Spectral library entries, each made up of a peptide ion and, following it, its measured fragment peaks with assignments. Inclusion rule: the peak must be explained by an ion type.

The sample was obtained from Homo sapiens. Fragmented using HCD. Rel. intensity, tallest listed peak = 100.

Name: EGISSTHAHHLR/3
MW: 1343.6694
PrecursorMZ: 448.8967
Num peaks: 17
102.055 20 a1
110.071 53 immonium H
169.060 11 b2-H2O
175.119 26 y1
187.071 7 b2
239.113 6 internal TH
288.203 14 y2
385.711 45 y6++
425.266 21 y3
436.235 35 y7++
479.753 34 y8++
514.260 15 y9-H2O++
523.267 100 y9++
562.323 33 y4
608.317 7 y11++
633.355 38 y5
770.409 13 y6
Estimated probability: 99%

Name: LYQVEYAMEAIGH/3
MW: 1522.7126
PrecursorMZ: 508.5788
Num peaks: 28
110.072 15 immonium H
136.076 78 immonium Y
156.077 40 y1
195.088 12 y2-H2O
200.140 8 internal QV-CO
213.099 86 y2
228.135 5 internal QV
233.096 9 internal ME-CO
249.160 27 a2
261.091 17 internal ME
277.155 13 b2
292.130 12 internal YQ
326.182 30 y3
329.155 38 y6++
332.129 9 internal AME
357.175 4 internal QVE
397.220 83 y4
405.213 26 b3
504.283 14 b4
520.242 5 internal YQVE
526.264 100 y5
615.292 13 y11-H2O++
633.324 37 b5
657.303 88 y6
728.339 24 y7
796.389 41 b6
867.426 42 b7
891.399 10 y8
Estimated probability: 99%

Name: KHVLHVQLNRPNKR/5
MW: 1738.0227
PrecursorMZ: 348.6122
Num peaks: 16
110.072 100 immonium H
175.120 29 y1
249.135 16 b2-NH3
345.208 66 prec-NH3^5
345.408 79 prec-NH3^5 isotope
345.610 32 prec-NH3^5 2nd isotope
350.220 30 internal HVL
392.732 35 y6++
421.247 16 y10+++
421.585 18 y10+++ isotope
449.275 55 y7++
458.941 17 y11+++
487.279 33 internal HVLH
504.792 54 y8-NH3++
513.308 79 y8++
562.838 32 y9++
Estimated probability: 99%

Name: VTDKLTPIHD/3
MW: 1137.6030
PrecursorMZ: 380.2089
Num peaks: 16
110.072 17 immonium H
173.129 13 a2
201.124 11 b2
241.124 14 y4++
244.129 6 internal DK
271.104 40 y2
345.177 6 internal TDK
412.238 17 y7++
460.746 7 y8-H2O++
469.752 26 y8++
481.241 50 y4
511.269 10 y9-H2O++
511.771 11 y9-H2O++ isotope
520.276 100 y9++
582.291 29 y5
695.374 19 y6
Estimated probability: 99%

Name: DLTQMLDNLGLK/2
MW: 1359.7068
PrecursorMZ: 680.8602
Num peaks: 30
129.102 8 y1-H2O
130.086 7 y1-NH3
147.113 15 y1
201.123 100 a2
212.103 8 internal TQ-H2O
229.118 45 b2
230.113 38 internal TQ
260.197 6 y2
285.157 4 internal NLG
312.155 15 b3-H2O
317.218 30 y3
330.165 11 b3
343.164 6 internal LDN
361.154 6 internal TQM
400.181 6 internal DNLG
430.302 12 y4
440.214 11 b4-H2O
458.226 6 b4
507.277 16 y9-H2O++
544.345 24 y5
557.800 5 y10-H2O++
571.254 3 b5-H2O
589.264 6 b5
659.372 46 y6
772.456 64 y7
903.496 80 y8
1013.544 6 y9-H2O
1014.529 27 y9-NH3
1031.556 17 y9
1132.603 15 y10
Estimated probability: 99%